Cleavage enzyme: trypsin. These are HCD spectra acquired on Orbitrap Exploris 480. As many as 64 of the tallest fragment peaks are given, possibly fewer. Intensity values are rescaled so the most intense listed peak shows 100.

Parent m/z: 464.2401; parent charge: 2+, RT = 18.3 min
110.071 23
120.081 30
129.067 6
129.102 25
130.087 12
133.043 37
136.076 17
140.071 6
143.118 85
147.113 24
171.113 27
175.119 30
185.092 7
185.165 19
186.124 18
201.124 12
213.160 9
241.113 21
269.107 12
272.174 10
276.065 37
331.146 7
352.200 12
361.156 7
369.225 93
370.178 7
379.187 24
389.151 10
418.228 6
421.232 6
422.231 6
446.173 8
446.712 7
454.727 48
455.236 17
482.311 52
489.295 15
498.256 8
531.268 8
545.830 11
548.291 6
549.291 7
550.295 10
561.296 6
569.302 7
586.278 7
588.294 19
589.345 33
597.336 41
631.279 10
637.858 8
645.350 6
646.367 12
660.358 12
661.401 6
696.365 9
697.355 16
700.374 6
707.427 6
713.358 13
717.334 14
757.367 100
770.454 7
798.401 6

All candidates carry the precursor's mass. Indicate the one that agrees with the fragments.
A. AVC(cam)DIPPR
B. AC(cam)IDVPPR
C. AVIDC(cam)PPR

Answer: A

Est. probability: 99%
Peak identities:
imm. C(cam) 133.04
a2 143.12
b2 171.11
y1 175.12
y2 272.17
internal C(cam)D 276.07
b3 331.15
y3-NH3 352.20
y3 369.23
y6-H2O^2 370.18
y6^2 379.19
internal C(cam)DI 389.15
b4 446.17
prec-H2O^2 455.24
y4 482.31
y5 597.34
y6 757.37